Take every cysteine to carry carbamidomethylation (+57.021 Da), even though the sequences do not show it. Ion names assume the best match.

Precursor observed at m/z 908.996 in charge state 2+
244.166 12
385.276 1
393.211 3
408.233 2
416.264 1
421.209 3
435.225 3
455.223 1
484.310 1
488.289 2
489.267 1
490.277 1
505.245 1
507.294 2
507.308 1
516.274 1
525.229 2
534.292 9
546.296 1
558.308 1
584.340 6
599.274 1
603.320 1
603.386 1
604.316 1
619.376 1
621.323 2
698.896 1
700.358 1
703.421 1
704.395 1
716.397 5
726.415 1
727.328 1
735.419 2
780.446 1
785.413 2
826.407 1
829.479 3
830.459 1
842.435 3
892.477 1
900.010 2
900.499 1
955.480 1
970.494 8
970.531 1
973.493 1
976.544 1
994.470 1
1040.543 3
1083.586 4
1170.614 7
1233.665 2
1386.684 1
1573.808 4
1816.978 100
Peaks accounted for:
m/z 244.166: y2
m/z 393.211: a4
m/z 421.209: b4
m/z 435.225: int. ASYI
m/z 455.223: int. NPKD
m/z 516.274: b5-H2O
m/z 534.292: b5
m/z 584.340: y5
m/z 698.896: y13²⁺
m/z 716.397: b7-H2O
m/z 785.413: y7
m/z 829.479: b8-H2O
m/z 842.435: y8
m/z 970.494: y9
m/z 1083.586: y10
m/z 1170.614: y11
m/z 1233.665: b12
m/z 1573.808: b15
m/z 1816.978: precursor
Top hit: VASYILSLQGSNPKDPK
ID confidence: almost certain
Intensity explained: 77%
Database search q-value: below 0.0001
Order not fixed by the main ion series: V1-Y4, S11-N12, P13-D15, P16-K17

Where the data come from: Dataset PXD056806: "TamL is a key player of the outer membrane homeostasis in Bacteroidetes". Derived from Flavobacterium johnsoniae. Recorded for this sample: medium: CYE medium. Proteolysis was carried out with trypsin. Mass spectrometer used: timsTOF Pro.